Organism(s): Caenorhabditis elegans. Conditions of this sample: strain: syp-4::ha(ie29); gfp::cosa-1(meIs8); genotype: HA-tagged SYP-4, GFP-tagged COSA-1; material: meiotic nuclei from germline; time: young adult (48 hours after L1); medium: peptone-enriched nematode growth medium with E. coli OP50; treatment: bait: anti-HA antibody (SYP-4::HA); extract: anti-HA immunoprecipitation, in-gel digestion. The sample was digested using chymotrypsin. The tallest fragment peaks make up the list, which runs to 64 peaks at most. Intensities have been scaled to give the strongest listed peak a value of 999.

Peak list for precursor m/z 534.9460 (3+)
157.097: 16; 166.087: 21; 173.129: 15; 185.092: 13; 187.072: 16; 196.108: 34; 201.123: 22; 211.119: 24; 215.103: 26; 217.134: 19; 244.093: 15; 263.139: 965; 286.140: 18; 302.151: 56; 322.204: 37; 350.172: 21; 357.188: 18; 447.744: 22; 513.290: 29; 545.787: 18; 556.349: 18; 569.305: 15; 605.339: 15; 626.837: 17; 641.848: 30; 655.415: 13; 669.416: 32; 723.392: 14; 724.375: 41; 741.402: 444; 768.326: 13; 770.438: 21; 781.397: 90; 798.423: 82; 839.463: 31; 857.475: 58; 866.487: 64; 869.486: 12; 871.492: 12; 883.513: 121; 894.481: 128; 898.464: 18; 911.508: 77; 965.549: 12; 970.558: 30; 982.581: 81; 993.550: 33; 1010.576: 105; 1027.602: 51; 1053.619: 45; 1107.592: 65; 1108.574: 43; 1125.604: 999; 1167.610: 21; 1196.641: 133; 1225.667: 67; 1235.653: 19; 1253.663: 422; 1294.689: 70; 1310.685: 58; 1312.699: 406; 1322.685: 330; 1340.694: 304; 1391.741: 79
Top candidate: ARERIDGIVDAGSPF, secure
Mods: none
Chemical formula: C69H111N21O23
Precursor mass error: +0.0 ppm
Cleavages seen: 11 of 14
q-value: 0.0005
From protein: Probable methylcrotonoyl-CoA carboxylase beta chain, mitochondrial (mccc-2, P34385)
Position in protein: 128-142
Ions assigned:
| m/z | ion |
|---|---|
| 157.097 | internal SP-CO |
| 166.087 | y1 |
| 185.092 | internal SP |
| 187.072 | internal DA |
| 211.119 | b2-NH3 |
| 215.103 | internal VD |
| 244.093 | internal DAG |
| 263.139 | y2 |
| 286.140 | internal IDG |
| 350.172 | y3 |
| 357.188 | b3 |
| 447.744 | b8-NH3^2 |
| 513.290 | b4 |
| 723.392 | b6-H2O |
| 724.375 | b6-NH3 |
| 741.402 | b6 |
| 781.397 | b7-NH3 |
| 798.423 | b7 |
| 883.513 | a8 |
| 894.481 | b8-NH3 |
| 911.508 | b8 |
| 982.581 | a9 |
| 993.550 | b9-NH3 |
| 1010.576 | b9 |
| 1107.592 | b10-H2O |
| 1108.574 | b10-NH3 |
| 1125.604 | b10 |
| 1196.641 | b11 |
| 1225.667 | a12 |
| 1235.653 | b12-H2O |
| 1253.663 | b12 |
| 1312.699 | a13 |
| 1322.685 | b13-H2O |
| 1340.694 | b13 |